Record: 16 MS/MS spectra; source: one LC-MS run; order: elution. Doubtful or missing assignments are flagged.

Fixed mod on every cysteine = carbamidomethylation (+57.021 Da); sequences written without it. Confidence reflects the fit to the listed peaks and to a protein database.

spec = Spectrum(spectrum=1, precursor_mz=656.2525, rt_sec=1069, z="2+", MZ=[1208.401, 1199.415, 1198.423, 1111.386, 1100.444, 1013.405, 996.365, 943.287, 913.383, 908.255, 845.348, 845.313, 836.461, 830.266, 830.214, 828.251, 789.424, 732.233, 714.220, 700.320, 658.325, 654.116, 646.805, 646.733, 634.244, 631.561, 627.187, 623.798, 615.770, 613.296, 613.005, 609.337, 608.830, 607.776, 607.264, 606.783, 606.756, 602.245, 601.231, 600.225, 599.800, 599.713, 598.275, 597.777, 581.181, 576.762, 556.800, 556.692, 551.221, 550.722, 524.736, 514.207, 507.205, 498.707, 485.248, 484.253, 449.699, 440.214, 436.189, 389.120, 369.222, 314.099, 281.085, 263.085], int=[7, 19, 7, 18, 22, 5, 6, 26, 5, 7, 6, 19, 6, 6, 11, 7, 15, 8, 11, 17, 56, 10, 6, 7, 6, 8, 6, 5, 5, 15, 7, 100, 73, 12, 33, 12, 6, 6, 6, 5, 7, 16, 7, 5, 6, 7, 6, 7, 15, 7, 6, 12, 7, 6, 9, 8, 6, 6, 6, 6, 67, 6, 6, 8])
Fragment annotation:
y3+ 369.22
y4+ 484.25
y5+ 613.30
y6+ 700.32
y8+ 996.37
y9+ 1111.39
y10+ 1198.42
y10++ 599.71
b7+ 828.25
b8+ 943.29
y8-H3PO4++ 449.70
y9-H3PO4+ 1013.41
y9-H3PO4++ 507.21
y10-H3PO4+ 1100.44
y10-H3PO4++ 550.72
b5-H3PO4+ 514.21
b8-H3PO4+ 845.31
parent-H3PO4++ 607.26
Assignment: ISDS[Phospho]ESEDPPR [0.98]
Precursor error: -9.4 ppm | Cleavages seen: 7 of 10

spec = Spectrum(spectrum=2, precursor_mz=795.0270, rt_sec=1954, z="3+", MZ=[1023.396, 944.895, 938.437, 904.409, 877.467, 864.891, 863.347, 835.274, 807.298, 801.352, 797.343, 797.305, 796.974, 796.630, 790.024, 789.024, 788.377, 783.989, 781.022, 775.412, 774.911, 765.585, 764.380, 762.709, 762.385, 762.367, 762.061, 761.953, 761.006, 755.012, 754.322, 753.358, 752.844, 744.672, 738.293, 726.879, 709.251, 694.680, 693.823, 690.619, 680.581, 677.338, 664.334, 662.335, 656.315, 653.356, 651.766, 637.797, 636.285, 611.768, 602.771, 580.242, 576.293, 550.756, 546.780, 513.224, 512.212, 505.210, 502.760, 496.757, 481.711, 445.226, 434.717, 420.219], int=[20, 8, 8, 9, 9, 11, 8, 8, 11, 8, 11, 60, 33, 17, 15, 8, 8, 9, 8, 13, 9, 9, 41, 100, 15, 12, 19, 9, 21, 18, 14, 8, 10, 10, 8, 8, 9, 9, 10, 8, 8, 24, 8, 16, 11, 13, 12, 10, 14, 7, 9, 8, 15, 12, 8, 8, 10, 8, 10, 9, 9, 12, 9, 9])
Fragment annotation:
y6+ 576.29
y7+ 677.34
y8+ 764.38
y9+ 877.47
y13++ 662.34
y15++ 774.91
b4+ 505.21
b6+ 835.27
b15++ 904.41
b13-H2O++ 801.35
parent-H3PO4+++ 762.37
parent-H2O+++ 789.02
y15++ 13C 775.41
Assignment: KDTCY[Phospho]SPKPSVYLSTPSSASK [0.45]; or KDTCYS[Phospho]PKPSVYLSTPSSASK [0.40]
These differ only in where the modification sits.

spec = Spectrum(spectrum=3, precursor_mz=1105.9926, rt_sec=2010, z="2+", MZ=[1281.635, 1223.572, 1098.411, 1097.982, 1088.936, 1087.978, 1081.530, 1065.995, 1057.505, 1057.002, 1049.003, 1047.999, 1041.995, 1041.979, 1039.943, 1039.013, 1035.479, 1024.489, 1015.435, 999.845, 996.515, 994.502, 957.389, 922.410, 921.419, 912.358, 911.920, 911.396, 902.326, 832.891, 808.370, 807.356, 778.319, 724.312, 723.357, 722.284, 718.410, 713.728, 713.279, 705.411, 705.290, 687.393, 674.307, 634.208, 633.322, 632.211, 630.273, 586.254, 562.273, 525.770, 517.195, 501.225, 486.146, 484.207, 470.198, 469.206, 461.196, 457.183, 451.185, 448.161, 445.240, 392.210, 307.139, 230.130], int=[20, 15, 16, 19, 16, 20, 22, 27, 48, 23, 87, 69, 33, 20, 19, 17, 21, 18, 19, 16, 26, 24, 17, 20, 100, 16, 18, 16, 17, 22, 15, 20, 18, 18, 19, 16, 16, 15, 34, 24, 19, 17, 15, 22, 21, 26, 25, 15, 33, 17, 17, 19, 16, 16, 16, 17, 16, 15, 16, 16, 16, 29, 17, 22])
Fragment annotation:
y4+ 392.21
y7+ 705.41
y10+ 994.50
y11+ 1081.53
b7+ 633.32
y7-H2O+ 687.39
parent-H3PO4++ 1057.00
parent-H3PO4++ 13C 1057.51
Assignment: KGSSSSVCS[Phospho]VASSSDISLGSTK [0.25]; or KGSS[Phospho]SSVCSVASSSDISLGSTK [0.10]; or KGSSS[Phospho]SVCSVASSSDISLGSTK [0.10]; or KGS[Phospho]SSSVCSVASSSDISLGSTK [0.10]
These differ only in where the modification sits.

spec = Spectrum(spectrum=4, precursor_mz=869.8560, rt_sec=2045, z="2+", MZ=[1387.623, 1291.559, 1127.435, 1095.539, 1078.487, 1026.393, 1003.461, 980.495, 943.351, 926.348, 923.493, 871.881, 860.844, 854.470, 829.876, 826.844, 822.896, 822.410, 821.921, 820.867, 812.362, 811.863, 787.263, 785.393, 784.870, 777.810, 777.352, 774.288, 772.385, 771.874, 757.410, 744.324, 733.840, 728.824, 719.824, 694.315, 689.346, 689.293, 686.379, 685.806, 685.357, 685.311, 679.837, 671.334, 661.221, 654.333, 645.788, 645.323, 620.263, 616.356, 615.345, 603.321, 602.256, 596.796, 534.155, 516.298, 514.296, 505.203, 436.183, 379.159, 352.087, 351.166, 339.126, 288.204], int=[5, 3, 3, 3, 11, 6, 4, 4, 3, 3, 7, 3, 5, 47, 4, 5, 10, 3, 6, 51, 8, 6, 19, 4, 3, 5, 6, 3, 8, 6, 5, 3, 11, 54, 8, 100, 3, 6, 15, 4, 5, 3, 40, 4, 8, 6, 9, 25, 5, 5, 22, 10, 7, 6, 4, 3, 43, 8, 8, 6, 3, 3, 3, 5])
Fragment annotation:
y2+ 288.20
y4+ 514.30
y5+ 615.35
y6+ 686.38
y7+ 757.41
y8+ 854.47
y10+ 1078.49
y12++ 645.79
y13+ 1387.62
y13++ 694.32
y14++ 777.81
b3+ 352.09
b6+ 661.22
y9-H3PO4+ 923.49
y9-H2O+ 1003.46
y11-H3PO4+ 1095.54
y12-H3PO4++ 596.80
y13-H3PO4++ 645.32
y13-H2O++ 685.31
y13-NH3++ 685.81
y14-H3PO4++ 728.82
y15-H3PO4++ 777.35
b4-H3PO4+ 351.17
b7-H3PO4+ 620.26
b8-H3PO4+ 787.26
b11-H3PO4+ 1026.39
b12-H3PO4+ 1127.44
parent-H3PO4++ 820.87
parent-H2O++ 860.84
int PPDGS[Phospho] 534.16
Assignment: SPS[Phospho]PPDGS[Phospho]PAATPEIR [0.98]
Precursor error: -2.2 ppm | Cleavages seen: 10 of 15

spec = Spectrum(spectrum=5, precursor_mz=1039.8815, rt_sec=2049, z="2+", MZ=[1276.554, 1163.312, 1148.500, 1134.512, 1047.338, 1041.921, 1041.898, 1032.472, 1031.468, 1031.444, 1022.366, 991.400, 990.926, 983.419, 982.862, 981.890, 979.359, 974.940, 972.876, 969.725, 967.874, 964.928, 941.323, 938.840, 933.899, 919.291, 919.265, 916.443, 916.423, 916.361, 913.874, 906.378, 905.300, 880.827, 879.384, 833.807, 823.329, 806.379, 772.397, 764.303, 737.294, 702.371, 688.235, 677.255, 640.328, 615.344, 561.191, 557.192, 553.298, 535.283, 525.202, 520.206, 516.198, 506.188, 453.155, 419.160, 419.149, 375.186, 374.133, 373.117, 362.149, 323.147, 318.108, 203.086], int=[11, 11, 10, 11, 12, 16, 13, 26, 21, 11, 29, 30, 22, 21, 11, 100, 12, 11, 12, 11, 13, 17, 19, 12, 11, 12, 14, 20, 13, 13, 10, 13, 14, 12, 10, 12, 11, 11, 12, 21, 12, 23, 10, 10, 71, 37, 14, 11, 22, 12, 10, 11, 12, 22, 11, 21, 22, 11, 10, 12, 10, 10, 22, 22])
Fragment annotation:
y4+ 553.30
y5+ 640.33
y7+ 916.44
y8+ 1031.47
y15++ 938.84
b2+ 203.09
b3+ 318.11
b4+ 419.16
b5+ 506.19
b8+ 919.27
b10+ 1163.31
y4-H2O+ 535.28
y8+ 13C 1032.47
Assignment: MADTSS[Phospho]MDEDFESDYKK [0.70]; or MADTS[Phospho]SMDEDFESDYKK [0.25]
These differ only in where the modification sits.

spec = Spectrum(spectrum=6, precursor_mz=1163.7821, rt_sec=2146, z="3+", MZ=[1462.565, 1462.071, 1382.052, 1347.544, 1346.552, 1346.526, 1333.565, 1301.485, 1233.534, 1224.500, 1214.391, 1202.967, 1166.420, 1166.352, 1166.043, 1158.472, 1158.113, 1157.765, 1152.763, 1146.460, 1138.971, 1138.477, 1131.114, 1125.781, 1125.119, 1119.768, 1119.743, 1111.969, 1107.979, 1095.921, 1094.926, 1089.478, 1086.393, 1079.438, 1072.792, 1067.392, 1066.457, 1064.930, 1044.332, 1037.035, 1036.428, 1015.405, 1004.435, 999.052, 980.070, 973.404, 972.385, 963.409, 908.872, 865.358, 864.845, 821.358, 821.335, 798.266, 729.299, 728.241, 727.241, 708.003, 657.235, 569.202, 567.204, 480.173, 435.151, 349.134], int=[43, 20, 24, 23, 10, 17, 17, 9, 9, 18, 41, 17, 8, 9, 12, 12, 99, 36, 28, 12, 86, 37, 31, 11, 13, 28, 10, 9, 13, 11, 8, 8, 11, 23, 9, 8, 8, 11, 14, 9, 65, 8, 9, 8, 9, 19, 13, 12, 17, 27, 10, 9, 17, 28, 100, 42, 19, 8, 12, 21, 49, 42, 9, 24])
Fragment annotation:
y3+ 349.13
y4+ 480.17
y5+ 567.20
y6+ 727.24
y7+ 798.27
y11+ 1214.39
y20++ 1094.93
y29++ 1462.57
b11+ 1086.39
b14+ 1301.49
b15++ 729.30
b17++ 821.34
b18++ 864.85
b20++ 972.39
b21++ 1036.43
b22++ 1064.93
b23++ 1138.48
b25++ 1224.50
b27++ 1346.53
b28++ 1382.05
b29++ 1462.07
b20-H2O++ 963.41
b23-H3PO4++ 1089.48
b24-NH3++ 1158.47
parent-H3PO4+++ 1131.11
parent-H2O+++ 1157.77
parent-NH3+++ 1158.11
int FGDD 435.15
b23++ 13C 1138.97
Assignment: T[Phospho]PSLSSSGSSDGGTRPSSSQQGFGDDEACSMDTN [0.60]; or TPSLS[Phospho]SSGSSDGGTRPSSSQQGFGDDEACSMDTN [0.05]; or TPSLSS[Phospho]SGSSDGGTRPSSSQQGFGDDEACSMDTN [0.05]; or TPS[Phospho]LSSSGSSDGGTRPSSSQQGFGDDEACSMDTN [0.05]
These differ only in where the modification sits.

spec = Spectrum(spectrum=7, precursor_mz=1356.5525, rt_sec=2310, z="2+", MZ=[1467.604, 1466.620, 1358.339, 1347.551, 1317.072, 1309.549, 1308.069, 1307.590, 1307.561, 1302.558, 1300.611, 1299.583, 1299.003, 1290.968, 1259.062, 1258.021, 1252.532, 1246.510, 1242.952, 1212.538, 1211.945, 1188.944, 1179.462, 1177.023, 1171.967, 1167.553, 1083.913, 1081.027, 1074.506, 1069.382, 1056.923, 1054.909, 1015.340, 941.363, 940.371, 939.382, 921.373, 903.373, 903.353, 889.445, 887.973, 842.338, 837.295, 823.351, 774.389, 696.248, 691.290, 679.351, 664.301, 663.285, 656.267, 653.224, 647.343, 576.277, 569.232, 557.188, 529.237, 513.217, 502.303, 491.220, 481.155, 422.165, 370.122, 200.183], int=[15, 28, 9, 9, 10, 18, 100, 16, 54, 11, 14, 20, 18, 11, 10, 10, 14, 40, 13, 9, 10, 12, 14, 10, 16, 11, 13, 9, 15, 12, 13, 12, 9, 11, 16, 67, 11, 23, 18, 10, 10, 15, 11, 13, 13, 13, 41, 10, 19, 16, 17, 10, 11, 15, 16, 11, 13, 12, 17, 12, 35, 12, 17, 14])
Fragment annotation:
y3+ 422.17
y4+ 569.23
y5+ 656.27
y7+ 842.34
y8+ 939.38
y13+ 1466.62
b6+ 691.29
b8+ 903.37
b11+ 1246.51
y8-H2O+ 921.37
y10-H2O+ 1179.46
b12-H2O++ 663.29
b22-H3PO4++ 1177.02
parent-H3PO4++ 1307.56
parent-H2O++ 1347.55
parent-H3PO4++ 13C 1308.07
Assignment: GNRS[Phospho]PVPDVEDPATEEPGESFCDK [0.90]
Precursor error: -5.7 ppm | Cleavages seen: 8 of 23

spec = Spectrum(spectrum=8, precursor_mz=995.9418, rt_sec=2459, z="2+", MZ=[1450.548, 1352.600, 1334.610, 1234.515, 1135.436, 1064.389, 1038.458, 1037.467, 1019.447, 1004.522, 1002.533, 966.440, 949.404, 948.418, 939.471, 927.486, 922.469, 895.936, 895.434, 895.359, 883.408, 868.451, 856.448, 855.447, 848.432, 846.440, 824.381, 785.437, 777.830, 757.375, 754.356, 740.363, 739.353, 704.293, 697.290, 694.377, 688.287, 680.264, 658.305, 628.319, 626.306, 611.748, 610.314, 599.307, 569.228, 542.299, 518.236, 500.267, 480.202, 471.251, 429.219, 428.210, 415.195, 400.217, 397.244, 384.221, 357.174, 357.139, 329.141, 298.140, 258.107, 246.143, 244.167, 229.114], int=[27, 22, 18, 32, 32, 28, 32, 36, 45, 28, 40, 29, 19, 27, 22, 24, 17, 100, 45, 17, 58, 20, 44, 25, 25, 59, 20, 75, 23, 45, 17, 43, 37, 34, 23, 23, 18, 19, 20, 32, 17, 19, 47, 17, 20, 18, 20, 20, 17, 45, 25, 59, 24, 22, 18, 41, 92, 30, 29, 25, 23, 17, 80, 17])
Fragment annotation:
y2+ 244.17
y5+ 569.23
y6+ 697.29
y9+ 1064.39
y10+ 1135.44
y11+ 1234.52
y13+ 1450.55
b2+ 229.11
b3+ 357.17
b4+ 428.21
b6+ 628.32
b7+ 757.38
b8+ 856.45
b9+ 927.49
y4-H3PO4+ 384.22
y5-H3PO4+ 471.25
y6-H3PO4+ 599.31
y6-NH3+ 680.26
y9-H3PO4+ 966.44
y10-H3PO4+ 1037.47
y13-H3PO4+ 1352.60
b6-H2O+ 610.31
b7-H2O+ 739.35
a4+ 400.22
int EQ 258.11
int EQA 329.14
Assignment: VEQALSEVAS[Phospho]SLQSS[Phospho]APK [0.75]; or VEQALSEVASS[Phospho]LQSS[Phospho]APK [0.20]
These differ only in where the modification sits.

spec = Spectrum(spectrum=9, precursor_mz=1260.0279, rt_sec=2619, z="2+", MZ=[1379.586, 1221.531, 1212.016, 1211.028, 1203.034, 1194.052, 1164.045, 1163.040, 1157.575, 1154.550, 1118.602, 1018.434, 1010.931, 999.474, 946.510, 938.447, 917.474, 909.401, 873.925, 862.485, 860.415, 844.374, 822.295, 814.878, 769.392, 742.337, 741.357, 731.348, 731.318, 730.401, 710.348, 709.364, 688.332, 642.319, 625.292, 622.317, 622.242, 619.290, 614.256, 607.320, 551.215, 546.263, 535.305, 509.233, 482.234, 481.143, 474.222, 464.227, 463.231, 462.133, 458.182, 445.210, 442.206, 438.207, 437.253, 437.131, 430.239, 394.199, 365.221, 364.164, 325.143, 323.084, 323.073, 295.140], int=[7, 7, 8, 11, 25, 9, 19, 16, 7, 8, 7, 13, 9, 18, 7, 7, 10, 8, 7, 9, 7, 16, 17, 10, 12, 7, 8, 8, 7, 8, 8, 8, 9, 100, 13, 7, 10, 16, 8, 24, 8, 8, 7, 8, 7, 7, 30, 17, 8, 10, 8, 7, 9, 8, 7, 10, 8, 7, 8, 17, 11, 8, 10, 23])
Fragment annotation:
y4+ 474.22
y6+ 642.32
y8+ 844.37
y10+ 1018.43
y6-NH3+ 625.29
b4-H3PO4+ 295.14
b5-H2O+ 462.13
b9-H3PO4+ 742.34
b9-H2O+ 822.30
parent-H3PO4++ 1211.03
Assignment: S[Phospho]PGASVSSSLTSLCSSSSDPAPSDR [0.85]
Precursor error: -4.7 ppm | Cleavages seen: 4 of 24

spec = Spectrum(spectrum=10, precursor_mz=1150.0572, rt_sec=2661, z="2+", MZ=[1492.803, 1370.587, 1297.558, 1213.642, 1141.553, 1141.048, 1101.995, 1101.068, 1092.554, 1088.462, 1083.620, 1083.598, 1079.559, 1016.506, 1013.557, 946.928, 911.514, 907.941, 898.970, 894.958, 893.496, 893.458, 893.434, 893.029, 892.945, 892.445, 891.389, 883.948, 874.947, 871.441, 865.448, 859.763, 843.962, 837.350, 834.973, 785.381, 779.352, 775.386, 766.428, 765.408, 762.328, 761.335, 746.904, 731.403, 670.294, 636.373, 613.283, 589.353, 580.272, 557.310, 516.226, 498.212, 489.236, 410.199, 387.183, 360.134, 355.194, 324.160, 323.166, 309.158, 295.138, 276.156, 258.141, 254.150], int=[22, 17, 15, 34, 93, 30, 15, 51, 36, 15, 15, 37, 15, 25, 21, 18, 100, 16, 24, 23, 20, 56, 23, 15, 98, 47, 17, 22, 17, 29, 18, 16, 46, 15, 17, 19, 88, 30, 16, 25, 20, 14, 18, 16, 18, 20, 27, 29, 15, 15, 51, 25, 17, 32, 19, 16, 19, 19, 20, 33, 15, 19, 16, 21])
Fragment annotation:
y2+ 276.16
y5+ 589.35
y8+ 911.51
y10+ 1083.60
y16++ 892.45
b2+ 258.14
b3+ 387.18
b4+ 516.23
b5+ 613.28
y8-H2O+ 893.50
b4-H2O+ 498.21
b7-H3PO4+ 779.35
b12-H2O+ 1370.59
b17-H2O++ 946.93
parent-H3PO4++ 1101.07
parent-H2O++ 1141.05
parent-NH3++ 1141.55
int PPQS 410.20
y16++ 13C 892.95
Assignment: EKEEPPS[Phospho]PIEATPPQSLLEK [0.90]
Precursor error: -1.5 ppm | Cleavages seen: 8 of 19

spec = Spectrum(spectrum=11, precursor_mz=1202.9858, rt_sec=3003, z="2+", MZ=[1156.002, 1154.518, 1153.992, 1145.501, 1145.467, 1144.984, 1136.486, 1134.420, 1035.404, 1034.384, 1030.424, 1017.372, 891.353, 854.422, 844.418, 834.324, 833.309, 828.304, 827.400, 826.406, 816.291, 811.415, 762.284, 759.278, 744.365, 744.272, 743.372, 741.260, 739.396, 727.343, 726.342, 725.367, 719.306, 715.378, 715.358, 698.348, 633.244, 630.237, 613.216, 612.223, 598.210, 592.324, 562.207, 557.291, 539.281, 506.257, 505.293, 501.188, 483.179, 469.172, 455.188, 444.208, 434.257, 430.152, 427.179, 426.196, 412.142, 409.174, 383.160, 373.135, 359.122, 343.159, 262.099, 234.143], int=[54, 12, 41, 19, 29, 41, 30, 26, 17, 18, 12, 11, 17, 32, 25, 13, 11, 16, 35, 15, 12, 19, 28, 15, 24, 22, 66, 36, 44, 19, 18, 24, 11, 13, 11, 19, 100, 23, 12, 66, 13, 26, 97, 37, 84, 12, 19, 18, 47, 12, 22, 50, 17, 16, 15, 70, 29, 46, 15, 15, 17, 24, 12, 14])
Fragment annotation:
y2+ 234.14
y4+ 434.26
y5+ 505.29
y6+ 592.32
y7+ 739.40
y8+ 854.42
y18++ 1030.42
y20++ 1145.47
b4+ 483.18
b5+ 612.22
b6+ 741.26
b7+ 828.30
b18-NH3++ 1034.38
a4+ 455.19
parent-H3PO4++ 1153.99
Assignment: DTEHEESS[Phospho]NDDLVDFSALSSK [0.75]; or DTEHEES[Phospho]SNDDLVDFSALSSK [0.20]
These differ only in where the modification sits.

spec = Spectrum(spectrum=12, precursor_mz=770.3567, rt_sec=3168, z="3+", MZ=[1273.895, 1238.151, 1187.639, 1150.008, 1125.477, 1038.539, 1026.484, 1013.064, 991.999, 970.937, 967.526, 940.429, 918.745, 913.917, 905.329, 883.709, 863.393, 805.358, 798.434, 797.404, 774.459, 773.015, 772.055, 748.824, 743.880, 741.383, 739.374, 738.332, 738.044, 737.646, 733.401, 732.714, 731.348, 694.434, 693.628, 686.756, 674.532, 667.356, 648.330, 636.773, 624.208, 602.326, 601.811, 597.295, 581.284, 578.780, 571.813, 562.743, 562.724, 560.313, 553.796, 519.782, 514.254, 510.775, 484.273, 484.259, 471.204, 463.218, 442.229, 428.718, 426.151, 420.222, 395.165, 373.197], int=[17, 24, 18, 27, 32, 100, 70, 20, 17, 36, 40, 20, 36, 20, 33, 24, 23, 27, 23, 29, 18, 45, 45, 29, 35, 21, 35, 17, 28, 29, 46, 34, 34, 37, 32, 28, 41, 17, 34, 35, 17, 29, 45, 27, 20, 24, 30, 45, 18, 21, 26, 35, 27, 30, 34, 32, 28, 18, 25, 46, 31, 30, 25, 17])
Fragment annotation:
y10++ 562.74
b9+ 1038.54
b9++ 519.78
y10-H3PO4+ 1026.48
b9-H2O++ 510.78
Assignment: TKHNEIMAIFFTS[Phospho]GTSGYPK [0.30]; or TKHNEIMAIFFT[Phospho]SGTSGYPK [0.15]; or TKHNEIMAIFFTSGTS[Phospho]GYPK [0.10]; or TKHNEIMAIFFTSGT[Phospho]SGYPK [0.05]
These differ only in where the modification sits.

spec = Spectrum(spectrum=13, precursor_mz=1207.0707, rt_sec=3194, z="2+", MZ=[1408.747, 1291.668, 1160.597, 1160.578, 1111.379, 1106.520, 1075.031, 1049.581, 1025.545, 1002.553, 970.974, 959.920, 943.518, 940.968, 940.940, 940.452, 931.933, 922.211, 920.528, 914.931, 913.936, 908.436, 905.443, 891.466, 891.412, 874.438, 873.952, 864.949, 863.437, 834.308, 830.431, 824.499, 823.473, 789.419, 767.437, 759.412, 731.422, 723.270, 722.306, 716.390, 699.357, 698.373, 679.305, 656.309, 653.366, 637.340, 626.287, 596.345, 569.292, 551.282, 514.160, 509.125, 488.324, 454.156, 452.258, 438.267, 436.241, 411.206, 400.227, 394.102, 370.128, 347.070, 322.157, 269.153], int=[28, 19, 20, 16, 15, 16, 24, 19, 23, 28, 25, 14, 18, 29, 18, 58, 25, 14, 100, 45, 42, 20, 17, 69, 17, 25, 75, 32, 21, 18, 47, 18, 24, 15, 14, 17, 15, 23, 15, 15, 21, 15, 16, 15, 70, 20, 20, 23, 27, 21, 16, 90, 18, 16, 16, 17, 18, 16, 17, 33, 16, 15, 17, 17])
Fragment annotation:
y3+ 400.23
y5+ 596.35
y6+ 653.37
y8+ 823.47
y9+ 920.53
y13+ 1291.67
y18++ 940.45
y13-H2O++ 637.34
y18-H3PO4++ 891.47
y18-NH3++ 931.93
Assignment: VS[Phospho]PGLPS[Phospho]PNLENGAPAVGPVQPR [0.90]
Precursor error: +1.2 ppm | Cleavages seen: 7 of 22

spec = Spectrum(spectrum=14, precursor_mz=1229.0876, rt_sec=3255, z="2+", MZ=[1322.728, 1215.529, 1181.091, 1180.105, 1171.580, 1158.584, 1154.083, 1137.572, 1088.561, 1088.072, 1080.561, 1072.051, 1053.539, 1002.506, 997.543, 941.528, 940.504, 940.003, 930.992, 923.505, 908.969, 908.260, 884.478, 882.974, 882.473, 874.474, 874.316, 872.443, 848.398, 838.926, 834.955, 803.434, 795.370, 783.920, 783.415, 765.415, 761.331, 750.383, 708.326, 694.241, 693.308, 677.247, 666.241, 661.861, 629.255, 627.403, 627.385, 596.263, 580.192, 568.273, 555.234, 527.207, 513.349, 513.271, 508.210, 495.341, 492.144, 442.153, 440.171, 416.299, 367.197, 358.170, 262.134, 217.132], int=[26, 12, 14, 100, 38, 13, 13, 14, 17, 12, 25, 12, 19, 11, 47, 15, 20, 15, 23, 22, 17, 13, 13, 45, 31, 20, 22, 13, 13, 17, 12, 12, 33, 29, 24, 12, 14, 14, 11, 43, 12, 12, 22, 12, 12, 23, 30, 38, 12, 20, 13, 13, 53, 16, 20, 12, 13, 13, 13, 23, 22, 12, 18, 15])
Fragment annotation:
y3+ 416.30
y4+ 513.35
y5+ 627.39
y8+ 940.50
y9+ 997.54
y14++ 783.42
y16++ 882.47
y19++ 1053.54
b5+ 580.19
b6+ 694.24
y8-NH3+ 923.51
y17-NH3++ 930.99
y20-H2O++ 1088.07
y20-NH3++ 1088.56
b4-H3PO4+ 367.20
b6-H3PO4+ 596.26
b7-H3PO4+ 693.31
b8-H2O+ 874.32
b11-H2O+ 1215.53
a6+ 666.24
parent-H3PO4++ 1180.11
y14++ 13C 783.92
y16++ 13C 882.97
Assignment: S[Phospho]PSLDNPTPFPNLGPSENPLKR [0.80]; or SPS[Phospho]LDNPTPFPNLGPSENPLKR [0.20]
These differ only in where the modification sits.

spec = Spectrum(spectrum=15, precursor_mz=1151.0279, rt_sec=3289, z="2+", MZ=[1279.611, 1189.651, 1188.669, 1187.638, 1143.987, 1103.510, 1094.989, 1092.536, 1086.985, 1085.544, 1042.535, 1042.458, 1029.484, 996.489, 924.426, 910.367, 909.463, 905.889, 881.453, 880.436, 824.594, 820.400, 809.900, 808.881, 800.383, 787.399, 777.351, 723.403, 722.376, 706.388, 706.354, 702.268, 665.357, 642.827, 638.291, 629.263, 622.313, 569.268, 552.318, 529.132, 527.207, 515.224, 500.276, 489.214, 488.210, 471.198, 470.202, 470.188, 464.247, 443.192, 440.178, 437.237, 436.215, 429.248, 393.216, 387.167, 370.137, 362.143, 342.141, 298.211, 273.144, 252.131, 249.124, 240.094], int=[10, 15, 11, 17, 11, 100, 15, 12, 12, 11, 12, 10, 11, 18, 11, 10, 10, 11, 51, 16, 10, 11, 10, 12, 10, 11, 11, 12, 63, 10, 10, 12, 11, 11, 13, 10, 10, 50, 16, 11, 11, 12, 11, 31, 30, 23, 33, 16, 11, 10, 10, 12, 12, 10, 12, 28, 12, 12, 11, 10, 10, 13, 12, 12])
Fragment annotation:
y5+ 665.36
y6+ 722.38
y8+ 880.44
y11+ 1187.64
b2+ 240.09
b3+ 387.17
b4+ 488.21
y16-H3PO4++ 808.88
y20-NH3++ 1086.99
b3-NH3+ 370.14
b4-H2O+ 470.20
b5-H2O+ 569.27
Assignment: [Gln->pyro-Glu]-QQFTVSSGES[Phospho]PPLSAGNIYQK [0.70]; or [Gln->pyro-Glu]-QQFTVSS[Phospho]GESPPLSAGNIYQK [0.10]; or [Gln->pyro-Glu]-QQFTVS[Phospho]SGESPPLSAGNIYQK [0.05]
These differ only in where the modification sits.

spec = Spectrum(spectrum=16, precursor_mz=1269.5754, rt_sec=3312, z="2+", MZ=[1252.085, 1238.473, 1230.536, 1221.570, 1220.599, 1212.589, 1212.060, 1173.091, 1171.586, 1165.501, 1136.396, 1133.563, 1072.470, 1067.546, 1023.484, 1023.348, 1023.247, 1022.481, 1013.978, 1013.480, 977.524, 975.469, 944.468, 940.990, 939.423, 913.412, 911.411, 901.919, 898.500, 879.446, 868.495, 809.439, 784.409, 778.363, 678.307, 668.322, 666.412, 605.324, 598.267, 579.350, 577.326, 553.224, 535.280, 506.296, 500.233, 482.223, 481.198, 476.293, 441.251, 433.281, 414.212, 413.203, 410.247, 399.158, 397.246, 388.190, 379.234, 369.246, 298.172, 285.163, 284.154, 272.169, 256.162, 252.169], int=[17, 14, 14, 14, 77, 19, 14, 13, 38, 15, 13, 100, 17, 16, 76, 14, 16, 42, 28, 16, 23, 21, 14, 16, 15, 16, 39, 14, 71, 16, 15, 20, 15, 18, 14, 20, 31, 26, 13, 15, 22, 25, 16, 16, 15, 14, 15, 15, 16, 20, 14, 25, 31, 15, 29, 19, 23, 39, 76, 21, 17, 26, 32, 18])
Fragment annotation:
y5+ 605.32
y10+ 1133.56
b3+ 298.17
b4+ 397.25
b8+ 809.44
y3-NH3+ 388.19
y19-H3PO4++ 1022.48
b4-H2O+ 379.23
b5-H2O+ 476.29
b6-H2O+ 577.33
b10-H2O+ 977.52
a4+ 369.25
parent-H3PO4++ 1220.60
int PTVD 413.20
int PTVDS 500.23
Assignment: LPSVPTVDSVS[Phospho]QDPVSNMSITER [0.40]; or LPSVPTVDS[Phospho]VSQDPVSNMSITER [0.20]
These differ only in where the modification sits.

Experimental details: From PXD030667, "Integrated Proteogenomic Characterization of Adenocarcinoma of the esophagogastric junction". organism=Homo sapiens. Cleaved with trypsin. The mass spectrometer was autoflex.